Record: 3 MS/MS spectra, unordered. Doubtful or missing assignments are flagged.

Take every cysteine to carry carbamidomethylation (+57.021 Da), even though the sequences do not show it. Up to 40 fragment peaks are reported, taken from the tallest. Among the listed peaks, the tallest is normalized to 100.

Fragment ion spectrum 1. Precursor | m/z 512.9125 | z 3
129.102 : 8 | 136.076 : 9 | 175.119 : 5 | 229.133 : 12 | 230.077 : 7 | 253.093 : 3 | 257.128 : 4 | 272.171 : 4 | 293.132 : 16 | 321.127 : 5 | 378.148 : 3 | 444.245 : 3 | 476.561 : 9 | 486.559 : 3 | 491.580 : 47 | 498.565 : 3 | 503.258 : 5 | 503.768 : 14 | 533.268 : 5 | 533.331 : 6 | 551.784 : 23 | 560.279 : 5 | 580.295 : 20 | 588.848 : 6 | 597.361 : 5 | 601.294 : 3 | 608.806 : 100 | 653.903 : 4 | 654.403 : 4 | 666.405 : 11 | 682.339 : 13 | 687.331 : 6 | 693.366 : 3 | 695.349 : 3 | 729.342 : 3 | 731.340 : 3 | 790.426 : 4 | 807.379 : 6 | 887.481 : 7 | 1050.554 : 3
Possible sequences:
- [+42.0106]-MFGGPGTASRPSSSR (80%)
- something else (20%)
Measured neutral mass: 1535.716 Da
Fragment matches: 608.806 -> y13 2+, 551.784 -> y11 2+, 580.295 -> y12 2+, 293.132 -> a2, 682.339 -> y14 2+, 503.258 -> y10 2+, 175.119 -> y1, 321.127 -> b2, 533.268 -> y5, 378.148 -> b3

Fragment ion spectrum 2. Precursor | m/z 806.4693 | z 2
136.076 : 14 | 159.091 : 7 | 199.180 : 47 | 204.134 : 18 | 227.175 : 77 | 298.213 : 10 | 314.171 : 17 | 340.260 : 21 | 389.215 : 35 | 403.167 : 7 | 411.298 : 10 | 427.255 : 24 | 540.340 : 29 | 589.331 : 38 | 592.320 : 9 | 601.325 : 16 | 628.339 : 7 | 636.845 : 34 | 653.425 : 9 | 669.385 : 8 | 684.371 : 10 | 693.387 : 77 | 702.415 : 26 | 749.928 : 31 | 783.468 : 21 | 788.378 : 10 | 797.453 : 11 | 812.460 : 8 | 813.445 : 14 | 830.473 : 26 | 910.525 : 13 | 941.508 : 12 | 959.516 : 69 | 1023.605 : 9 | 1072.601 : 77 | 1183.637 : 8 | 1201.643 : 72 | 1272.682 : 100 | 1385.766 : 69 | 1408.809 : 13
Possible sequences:
- ILLAELEQLK[+72.0211]GQGK (35%)
- something else (65%)
Measured neutral mass: 1610.924 Da
Fragment matches: 1272.682 -> y11, 693.387 -> y12 2+, 1072.601 -> y9, 227.175 -> b2, 1201.643 -> y10, 1385.766 -> y12, 959.516 -> y8, 199.180 -> a2, 589.331 -> y5, 389.215 -> y4, 636.845 -> y11 2+, 749.928 -> y13 2+, 540.340 -> b5, 702.415 -> y6, 830.473 -> y7, 427.255 -> int. LLAE, 340.260 -> b3, 204.134 -> y2, 314.171 -> int. LAE, 601.325 -> y10 2+, 813.445 -> y7-NH3, 910.525 -> b8, 1408.809 -> b12, 941.508 -> y8-H2O, 298.213 -> int. LLA, 411.298 -> b4, 592.320 -> y10-H2O 2+, 1023.605 -> b9, 653.425 -> b6, 1183.637 -> y10-H2O

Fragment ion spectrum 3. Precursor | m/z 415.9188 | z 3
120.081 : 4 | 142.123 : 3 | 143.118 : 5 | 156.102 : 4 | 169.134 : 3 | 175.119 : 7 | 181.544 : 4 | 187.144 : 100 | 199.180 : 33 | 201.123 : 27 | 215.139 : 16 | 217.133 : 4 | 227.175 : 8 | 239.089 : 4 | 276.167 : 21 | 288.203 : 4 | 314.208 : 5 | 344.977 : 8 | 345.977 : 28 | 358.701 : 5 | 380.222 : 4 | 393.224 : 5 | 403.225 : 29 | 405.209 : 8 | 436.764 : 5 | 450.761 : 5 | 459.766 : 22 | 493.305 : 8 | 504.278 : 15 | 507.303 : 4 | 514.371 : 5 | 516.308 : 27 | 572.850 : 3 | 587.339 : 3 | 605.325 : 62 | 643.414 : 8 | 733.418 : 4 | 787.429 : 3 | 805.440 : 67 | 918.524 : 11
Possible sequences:
- TLLIK[+72.0211]TVETR (75%)
- something else (25%)
Measured neutral mass: 1244.735 Da
Fragment matches: 187.144 -> a2, 805.440 -> y6, 605.325 -> y5, 199.180 -> int. LL-CO, 403.225 -> y6 2+, 201.123 -> int. TV, 516.308 -> y8 2+, 459.766 -> y7 2+, 276.167 -> y2, 215.139 -> b2, 504.278 -> y4, 918.524 -> y7, 405.209 -> y3, 227.175 -> int. LL, 175.119 -> y1, 450.761 -> y7-H2O 2+, 314.208 -> int. IK[+72.0211], 507.303 -> y8-H2O 2+, 572.850 -> y9 2+, 787.429 -> y6-H2O

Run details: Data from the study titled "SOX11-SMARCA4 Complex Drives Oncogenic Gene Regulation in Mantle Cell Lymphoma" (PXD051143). Organism: Homo sapiens. Digestion enzyme: trypsin. Tandem mass spectra were obtained on Orbitrap Fusion Lumos by means of HCD fragmentation.